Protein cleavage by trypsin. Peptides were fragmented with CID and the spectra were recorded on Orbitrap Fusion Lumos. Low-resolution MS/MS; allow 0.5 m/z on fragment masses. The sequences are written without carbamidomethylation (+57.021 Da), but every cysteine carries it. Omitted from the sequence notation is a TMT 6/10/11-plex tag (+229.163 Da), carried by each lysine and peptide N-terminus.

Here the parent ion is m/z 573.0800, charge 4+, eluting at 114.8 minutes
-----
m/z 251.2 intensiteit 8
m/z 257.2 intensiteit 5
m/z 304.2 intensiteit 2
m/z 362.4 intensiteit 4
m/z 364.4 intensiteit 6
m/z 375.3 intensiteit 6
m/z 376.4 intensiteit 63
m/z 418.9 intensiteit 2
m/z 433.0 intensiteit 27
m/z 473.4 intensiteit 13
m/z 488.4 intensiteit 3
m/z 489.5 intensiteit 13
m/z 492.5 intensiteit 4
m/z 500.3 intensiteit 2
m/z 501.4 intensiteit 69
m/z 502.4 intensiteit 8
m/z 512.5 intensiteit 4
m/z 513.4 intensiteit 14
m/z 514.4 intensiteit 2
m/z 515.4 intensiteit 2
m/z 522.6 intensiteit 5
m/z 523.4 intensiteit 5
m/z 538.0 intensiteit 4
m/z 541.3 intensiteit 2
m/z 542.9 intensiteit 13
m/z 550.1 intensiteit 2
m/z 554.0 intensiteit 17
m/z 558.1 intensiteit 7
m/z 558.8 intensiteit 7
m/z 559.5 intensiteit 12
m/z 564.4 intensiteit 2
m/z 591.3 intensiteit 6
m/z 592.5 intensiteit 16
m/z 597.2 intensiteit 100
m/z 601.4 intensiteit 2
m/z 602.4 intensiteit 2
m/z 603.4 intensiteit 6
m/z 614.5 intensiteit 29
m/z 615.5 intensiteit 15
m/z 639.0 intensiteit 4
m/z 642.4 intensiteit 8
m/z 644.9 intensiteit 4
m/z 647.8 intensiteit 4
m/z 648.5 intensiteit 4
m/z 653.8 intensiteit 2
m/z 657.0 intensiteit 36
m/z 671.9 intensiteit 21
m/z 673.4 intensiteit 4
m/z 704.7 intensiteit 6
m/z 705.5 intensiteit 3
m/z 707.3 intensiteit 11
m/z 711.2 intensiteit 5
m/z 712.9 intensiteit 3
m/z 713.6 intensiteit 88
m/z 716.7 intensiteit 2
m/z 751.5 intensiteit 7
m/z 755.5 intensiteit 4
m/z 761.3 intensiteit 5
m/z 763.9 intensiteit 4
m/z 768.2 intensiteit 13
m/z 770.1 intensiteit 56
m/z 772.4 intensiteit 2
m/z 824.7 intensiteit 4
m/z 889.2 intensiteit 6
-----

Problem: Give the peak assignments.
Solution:
  251.2 b3++
  376.4 y1
  433.0 b6++
  473.4 a3
  489.5 b7++
  501.4 b3
  502.4 b3 iso1
  513.4 y2
  514.4 y2 iso1
  542.9 y7++
  554.0 b8++
  559.5 y12+++
  592.5 y8++
  597.2 y13+++
  614.5 b4
  615.5 b4 iso1
  642.4 y3
  657.0 y9++
  713.6 y10++
  751.5 b5
  755.5 y4
  768.2 b12++
  770.1 y11++
  824.7 b13++
  889.2 b14++

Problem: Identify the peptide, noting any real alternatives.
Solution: VGDIHILEVTNNLEHK
Reliability: 0.99

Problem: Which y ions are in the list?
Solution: y1, y2, y3, y4, y7, y8, y9, y10, y11, y12 and y13.

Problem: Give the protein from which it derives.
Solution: Zinc finger and BTB domain-containing protein 5 (ZBTB5, O15062), residues 389 to 404.

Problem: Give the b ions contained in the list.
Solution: b3, b4, b5, b6, b7, b8, b12, b13 and b14.

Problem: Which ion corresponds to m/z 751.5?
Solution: The peak at m/z 751.5 is assigned to b5, which represents the first 5 residues (VGDIH), charge 1+.